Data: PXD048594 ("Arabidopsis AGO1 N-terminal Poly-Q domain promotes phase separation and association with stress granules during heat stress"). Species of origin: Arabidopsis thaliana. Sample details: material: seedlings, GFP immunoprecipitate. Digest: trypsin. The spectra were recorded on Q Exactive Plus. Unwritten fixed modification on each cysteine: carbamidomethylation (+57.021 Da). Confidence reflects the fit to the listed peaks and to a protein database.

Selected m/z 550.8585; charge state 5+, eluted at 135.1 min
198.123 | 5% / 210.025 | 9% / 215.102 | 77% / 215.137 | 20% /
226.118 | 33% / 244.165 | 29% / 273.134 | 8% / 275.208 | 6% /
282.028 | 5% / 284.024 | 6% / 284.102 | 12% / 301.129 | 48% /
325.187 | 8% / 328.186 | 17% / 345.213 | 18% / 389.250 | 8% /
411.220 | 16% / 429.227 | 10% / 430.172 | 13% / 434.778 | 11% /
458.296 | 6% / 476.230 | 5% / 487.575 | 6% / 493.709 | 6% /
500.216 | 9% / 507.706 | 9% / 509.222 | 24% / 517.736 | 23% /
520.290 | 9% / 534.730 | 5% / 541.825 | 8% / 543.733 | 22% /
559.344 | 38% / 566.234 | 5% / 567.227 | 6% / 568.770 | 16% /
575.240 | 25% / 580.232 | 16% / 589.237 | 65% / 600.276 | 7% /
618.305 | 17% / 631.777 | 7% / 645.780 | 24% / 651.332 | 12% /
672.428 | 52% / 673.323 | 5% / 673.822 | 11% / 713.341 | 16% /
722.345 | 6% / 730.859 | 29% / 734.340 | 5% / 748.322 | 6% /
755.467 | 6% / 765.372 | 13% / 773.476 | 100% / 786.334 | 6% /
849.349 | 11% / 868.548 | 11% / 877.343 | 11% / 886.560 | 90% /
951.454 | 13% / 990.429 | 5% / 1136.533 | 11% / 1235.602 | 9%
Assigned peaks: y2 +KK = 275.21, y3 +N = 389.25, y4 +M = 520.29, y5 +M = 651.33, y6 +N = 765.37, y7 +W = 951.45, y7++ = 476.23, y9 +GQ = 1136.53, y9++ = 568.77, y10 +V = 1235.60, y10++ = 618.31, y12++ +PQ = 730.86, y12+++ = 487.58, b2 +YH = 301.13, b3 +E = 430.17, b9++ = 509.22, b10++ +C = 589.24, b11++ +L = 645.78, y11-NH3++ = 673.82, y12-NH3++ = 722.35, b9-H2O++ = 500.22, b10-H2O++ = 580.23, a2 = 273.13, int PQV = 325.19
Best hit: YHESGREGTCLPQVGQWNMMNKK
Probability: 99%
Other contenders: n/a
PTMs: only the fixed ones
Intensity explained: 34%
Measured neutral mass: 2749.256 Da
Residues the ladder does not order: Y1-H2, S4-T9, P12-Q13, G15-Q16